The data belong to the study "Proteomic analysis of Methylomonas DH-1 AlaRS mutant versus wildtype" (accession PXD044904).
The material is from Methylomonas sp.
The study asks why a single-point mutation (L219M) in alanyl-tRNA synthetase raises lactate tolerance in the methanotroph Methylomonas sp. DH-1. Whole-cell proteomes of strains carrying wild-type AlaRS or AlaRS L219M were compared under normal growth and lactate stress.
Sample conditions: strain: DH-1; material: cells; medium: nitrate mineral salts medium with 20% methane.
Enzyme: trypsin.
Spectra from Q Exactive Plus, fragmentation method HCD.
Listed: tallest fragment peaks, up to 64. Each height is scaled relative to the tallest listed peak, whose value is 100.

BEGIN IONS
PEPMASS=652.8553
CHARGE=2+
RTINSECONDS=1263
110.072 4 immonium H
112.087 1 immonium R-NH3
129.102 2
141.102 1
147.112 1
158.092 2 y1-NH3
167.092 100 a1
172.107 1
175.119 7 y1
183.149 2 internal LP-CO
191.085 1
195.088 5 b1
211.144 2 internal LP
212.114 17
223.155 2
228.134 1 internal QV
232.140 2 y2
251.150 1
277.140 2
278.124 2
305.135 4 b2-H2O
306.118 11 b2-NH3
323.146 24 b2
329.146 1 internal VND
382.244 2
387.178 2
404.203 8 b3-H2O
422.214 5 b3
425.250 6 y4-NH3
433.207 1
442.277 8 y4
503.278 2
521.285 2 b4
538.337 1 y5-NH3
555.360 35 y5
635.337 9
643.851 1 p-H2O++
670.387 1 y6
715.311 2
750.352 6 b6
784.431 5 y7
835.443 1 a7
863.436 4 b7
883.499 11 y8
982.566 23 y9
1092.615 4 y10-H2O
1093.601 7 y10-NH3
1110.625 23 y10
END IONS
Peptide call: (+57.02)-HQVVNDLPLGR
Est. probability: 55%
Other candidates: H(+57.02)QVVNDLPLGR (prob. 30%)
Positional isomers that this scan does not fully resolve.
Precursor neutral mass: 1303.696 Da